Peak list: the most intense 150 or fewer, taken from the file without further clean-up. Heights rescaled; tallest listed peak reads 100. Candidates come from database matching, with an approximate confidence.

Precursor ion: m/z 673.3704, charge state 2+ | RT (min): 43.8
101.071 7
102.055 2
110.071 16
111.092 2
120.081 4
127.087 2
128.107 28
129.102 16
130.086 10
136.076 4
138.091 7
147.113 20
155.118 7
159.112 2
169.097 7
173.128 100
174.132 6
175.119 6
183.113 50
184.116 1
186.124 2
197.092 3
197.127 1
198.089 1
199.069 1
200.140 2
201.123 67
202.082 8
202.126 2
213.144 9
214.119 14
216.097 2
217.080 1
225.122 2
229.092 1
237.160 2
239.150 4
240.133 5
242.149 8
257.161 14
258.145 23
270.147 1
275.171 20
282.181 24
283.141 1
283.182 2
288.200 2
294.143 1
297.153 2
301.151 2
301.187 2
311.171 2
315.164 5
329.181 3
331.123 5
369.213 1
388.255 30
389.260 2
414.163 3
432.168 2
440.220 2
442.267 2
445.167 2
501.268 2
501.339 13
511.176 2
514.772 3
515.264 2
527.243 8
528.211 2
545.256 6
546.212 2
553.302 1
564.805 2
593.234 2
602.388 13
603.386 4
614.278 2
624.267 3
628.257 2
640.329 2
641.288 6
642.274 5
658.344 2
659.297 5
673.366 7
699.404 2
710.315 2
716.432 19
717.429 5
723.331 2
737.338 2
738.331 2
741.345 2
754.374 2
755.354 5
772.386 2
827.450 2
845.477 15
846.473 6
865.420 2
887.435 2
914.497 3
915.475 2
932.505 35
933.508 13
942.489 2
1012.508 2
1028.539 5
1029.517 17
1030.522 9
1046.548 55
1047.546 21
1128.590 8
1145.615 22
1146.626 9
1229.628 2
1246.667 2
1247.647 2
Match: VTVNSENTLLQK [almost certain, 99%]
Mods: none; Molecular formula: C57H100N16O21; Theoretical neutral mass: 1344.7249 Da; Mass error: +1.0 ppm; Share of listed intensity explained: 78%; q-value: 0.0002
Marked peaks: 173.128 [a2], 201.123 [b2], 1046.548 [y9], 183.113 [b2-H2O], 932.505 [y8], 388.255 [y3], 282.181 [b3-H2O], 258.145 [y2-NH3], 1145.615 [y10], 1047.546 [y9 M+1], 275.171 [y2], 147.113 [y1], 716.432 [y6], 1029.517 [y9-NH3], 129.102 [y1-H2O], 845.477 [y7], 214.119 [internal VN], 257.161 [y2-H2O], 602.388 [y5], 501.339 [y4], 933.508 [y8 M+1], 130.086 [y1-NH3], 1146.626 [y10 M+1], 1030.522 [y9-NH3 M+1], 202.082 [internal NS], 242.149 [internal LQ], 1128.590 [y10-NH3], 673.366 [p++], 101.071 [Imm-Q], 846.473 [y7 M+1], 174.132 [a2 M+1], 315.164 [internal TVN], 717.429 [y6 M+1], 331.123 [internal NSE], 1028.539 [y9-H2O], 603.386 [y5 M+1], 329.181 [internal NTL], 514.772 [y9-H2O++], 914.497 [y8-H2O], 442.267 [internal NTLL], 202.126 [b2 M+1], 186.124 [internal VN-CO], 915.475 [y8-NH3], 1246.667 [y11], 699.404 [y6-NH3], 297.153 [internal TVN-H2O], 515.264 [y9-NH3++], 389.260 [y3 M+1], 216.097 [internal NT], 283.182 [b3-H2O M+1], 445.167 [internal NSEN], 1229.628 [y11-NH3], 301.151 [internal VNS], 102.055 [Imm-E], 311.171 [internal NTL-H2O], 501.268 [b5], 184.116 [b2-H2O M+1], 283.141 [internal VNS-H2O], 217.080 [internal SE], 199.069 [internal SE-H2O], 198.089 [internal NT-H2O]

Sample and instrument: The origin of the sample is Dreissena polymorpha. Protein cleavage by trypsin. MS/MS acquired on Q Exactive HF.